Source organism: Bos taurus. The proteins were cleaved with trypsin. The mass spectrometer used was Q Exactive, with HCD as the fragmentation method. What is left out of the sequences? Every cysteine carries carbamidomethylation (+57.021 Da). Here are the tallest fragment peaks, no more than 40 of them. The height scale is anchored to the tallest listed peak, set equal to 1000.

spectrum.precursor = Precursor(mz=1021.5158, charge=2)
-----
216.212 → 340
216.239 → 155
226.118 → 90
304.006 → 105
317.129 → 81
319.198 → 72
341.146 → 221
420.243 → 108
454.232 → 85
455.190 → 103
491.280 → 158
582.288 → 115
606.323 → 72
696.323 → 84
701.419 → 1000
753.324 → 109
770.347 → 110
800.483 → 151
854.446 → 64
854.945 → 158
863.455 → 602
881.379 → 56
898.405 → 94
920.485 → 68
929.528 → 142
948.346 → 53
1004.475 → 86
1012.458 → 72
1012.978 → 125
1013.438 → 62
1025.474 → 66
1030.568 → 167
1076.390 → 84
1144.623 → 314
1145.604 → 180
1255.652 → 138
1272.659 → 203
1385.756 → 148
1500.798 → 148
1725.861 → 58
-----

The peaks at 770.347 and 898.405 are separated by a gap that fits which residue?
Gap of 128.058 observed, consistent with residue mass 128.059 for glutamine (Q).

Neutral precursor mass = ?
Take the m/z, subtract 1.00728, multiply what remains by 2, and you get 2041.017 Da.

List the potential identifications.
AMNPQDLQNTEVPIATTAK
Confidence in the match: 0.99
Lower-ranked matches: none found

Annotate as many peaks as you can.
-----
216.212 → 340 unassigned
216.239 → 155 unassigned
226.118 → 90 internal PQ
304.006 → 105 unassigned
317.129 → 81 b3
319.198 → 72 y3
341.146 → 221 internal PQD
420.243 → 108 y4
454.232 → 85 internal PQDL
455.190 → 103 internal NPQD
491.280 → 158 y5
582.288 → 115 internal PQDLQ
606.323 → 72 unassigned
696.323 → 84 unassigned
701.419 → 1000 y7
753.324 → 109 b7-NH3
770.347 → 110 b7
800.483 → 151 y8
854.446 → 64 y16-H2O++
854.945 → 158 y16-NH3++
863.455 → 602 y16++
881.379 → 56 b8-NH3
898.405 → 94 b8
920.485 → 68 y17++
929.528 → 142 y9
948.346 → 53 unassigned
1004.475 → 86 unassigned
1012.458 → 72 b9
1012.978 → 125 unassigned
1013.438 → 62 unassigned
1025.474 → 66 unassigned
1030.568 → 167 y10
1076.390 → 84 unassigned
1144.623 → 314 y11
1145.604 → 180 unassigned
1255.652 → 138 y12-NH3
1272.659 → 203 y12
1385.756 → 148 y13
1500.798 → 148 y14
1725.861 → 58 unassigned
-----

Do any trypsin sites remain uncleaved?
No missed sites.

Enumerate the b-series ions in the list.
b3, b7, b8 and b9.

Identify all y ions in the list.
y3, y4, y5, y7, y8, y9, y10, y11, y12, y13, y14, y16 and y17.

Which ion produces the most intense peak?
m/z 701.419 corresponds to y7, i.e. the last 7 residues (PIATTAK), charge 1+.